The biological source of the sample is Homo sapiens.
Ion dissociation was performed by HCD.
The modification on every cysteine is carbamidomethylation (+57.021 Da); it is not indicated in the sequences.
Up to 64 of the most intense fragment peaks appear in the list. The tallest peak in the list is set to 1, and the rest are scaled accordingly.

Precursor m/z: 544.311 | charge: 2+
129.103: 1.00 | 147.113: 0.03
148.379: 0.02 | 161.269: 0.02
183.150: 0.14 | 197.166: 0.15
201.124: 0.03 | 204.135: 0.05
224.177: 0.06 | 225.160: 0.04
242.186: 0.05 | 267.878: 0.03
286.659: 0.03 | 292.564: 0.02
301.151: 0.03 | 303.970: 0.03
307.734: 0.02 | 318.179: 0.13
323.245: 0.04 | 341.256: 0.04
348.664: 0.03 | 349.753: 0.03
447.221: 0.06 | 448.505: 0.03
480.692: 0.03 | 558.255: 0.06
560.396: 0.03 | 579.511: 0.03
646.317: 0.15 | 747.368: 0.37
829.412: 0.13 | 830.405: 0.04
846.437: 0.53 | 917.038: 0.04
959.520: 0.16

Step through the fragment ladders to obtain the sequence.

Precursor (2+) at m/z 544.311: neutral mass 1086.607 Da.

With water plus a proton (19.018) as the starting point, the y ladder from the C-terminus reads:
y1 147.113: +128.095 = K
y2 204.135: +57.022 = G
y3 318.179: +114.044 = N
y4 447.221: +129.042 = E
y6 646.317: +199.096 = a gap consistent with A + Q
y7 747.368: +101.051 = T
y8 846.437: +99.069 = V
y9 959.520: +113.083 = L/I
From the last y ion up to MH+: 128.09 = K

Reading from the N-terminal end, the b series starts at a proton (1.007):
b2 242.186: +241.179 = a gap consistent with K + L/I
b3 341.256: +99.070 = V

Putting the steps together: KLVT(199.096 Da)ENGK. This is not a full sequence. L is written for L/I.

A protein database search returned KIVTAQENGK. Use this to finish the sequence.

199.096 Da is AQ, whose residues add up to 199.096.
Total: 1086.603 Da calculated, 1086.607 Da from the precursor.

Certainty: 99%
Peaks accounted for: y1-H2O = 129.10, y1 = 147.11, internal-VT = 201.12, y2 = 204.14, b2-H2O = 224.18, b2-NH3 = 225.16, b2 = 242.19, y3-NH3 = 301.15, y3 = 318.18, b3-H2O = 323.25, b3 = 341.26, y4 = 447.22, y5-NH3 = 558.26, y6 = 646.32, y7 = 747.37, y8-NH3 = 829.41, y8 = 846.44, y9 = 959.52